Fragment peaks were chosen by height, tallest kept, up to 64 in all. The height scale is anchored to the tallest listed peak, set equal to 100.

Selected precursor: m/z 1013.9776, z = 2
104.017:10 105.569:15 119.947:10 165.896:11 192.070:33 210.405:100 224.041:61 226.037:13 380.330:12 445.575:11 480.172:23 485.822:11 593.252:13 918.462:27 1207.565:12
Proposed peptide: SNYDLNLMASPGDEM[Oxidation]LIK
Chance of being right: 55%
Fragment annotation:
104.017 10 ?
105.569 15 ?
119.947 10 ?
165.896 11 ?
192.070 33 ?
210.405 100 ?
224.041 61 ?
226.037 13 ?
380.330 12 ?
445.575 11 ?
480.172 23 b4+
485.822 11 ?
593.252 13 b5+
918.462 27 y8+
1207.565 12 y11+

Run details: Organism: Bacillus subtilis subsp. subtilis str. 168. The sample: strain: 168. The digestion used trypsin. MS used: Q Exactive.